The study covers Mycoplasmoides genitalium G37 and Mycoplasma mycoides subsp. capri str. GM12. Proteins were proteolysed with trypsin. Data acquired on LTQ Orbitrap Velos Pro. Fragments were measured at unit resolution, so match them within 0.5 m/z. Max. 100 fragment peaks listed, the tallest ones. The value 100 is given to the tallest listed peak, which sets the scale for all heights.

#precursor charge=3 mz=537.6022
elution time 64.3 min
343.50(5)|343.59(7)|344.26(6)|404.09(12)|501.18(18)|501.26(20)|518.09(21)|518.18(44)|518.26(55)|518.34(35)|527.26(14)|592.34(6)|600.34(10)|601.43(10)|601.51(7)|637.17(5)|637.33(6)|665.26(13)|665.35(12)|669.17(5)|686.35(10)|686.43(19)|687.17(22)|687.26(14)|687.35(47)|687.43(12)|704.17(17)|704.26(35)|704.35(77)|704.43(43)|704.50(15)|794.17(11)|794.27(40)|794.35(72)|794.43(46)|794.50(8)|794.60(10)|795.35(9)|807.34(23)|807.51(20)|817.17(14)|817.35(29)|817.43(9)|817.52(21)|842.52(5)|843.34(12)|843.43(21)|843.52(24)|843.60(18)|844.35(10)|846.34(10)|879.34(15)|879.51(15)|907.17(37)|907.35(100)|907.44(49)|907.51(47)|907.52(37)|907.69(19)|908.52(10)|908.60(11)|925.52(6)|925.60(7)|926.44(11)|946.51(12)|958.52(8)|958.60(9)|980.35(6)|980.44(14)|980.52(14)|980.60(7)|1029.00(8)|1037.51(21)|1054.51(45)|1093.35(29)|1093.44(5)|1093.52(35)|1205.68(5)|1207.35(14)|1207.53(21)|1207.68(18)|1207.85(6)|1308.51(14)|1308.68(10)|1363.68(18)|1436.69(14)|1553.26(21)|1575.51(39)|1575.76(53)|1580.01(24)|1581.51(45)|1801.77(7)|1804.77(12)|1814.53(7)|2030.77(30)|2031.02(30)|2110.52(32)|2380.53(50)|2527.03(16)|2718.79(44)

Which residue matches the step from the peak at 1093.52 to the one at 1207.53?
With a residue mass of 114.04, asparagine (N) matches the gap of 114.01.

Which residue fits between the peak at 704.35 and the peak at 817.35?
They sit 113.00 apart, and that matches leucine or isoleucine (L/I) (residue mass 113.08).

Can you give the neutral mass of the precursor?
1609.785 Da, calculated as (m/z − 1.00728) × 3.

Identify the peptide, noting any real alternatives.
VEHDAIEIWNTQR
P(correct): 99%
Other possibilities: none

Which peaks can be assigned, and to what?
907.35 -> b8; 704.35 -> y5; 794.35 -> b7; 518.26 -> y4; 687.35 -> y5-NH3; 1093.52 -> b9; 817.35 -> y6; 1207.53 -> b10; 501.26 -> y4-NH3; 686.43 -> y5-H2O; 1436.69 -> b12; 1308.51 -> b11; 665.26 -> b6; 946.51 -> y7; 404.09 -> y3; 637.33 -> a6

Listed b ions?
b6, b7, b8, b9, b10, b11 and b12.

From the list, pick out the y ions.
y3, y4, y5, y6 and y7.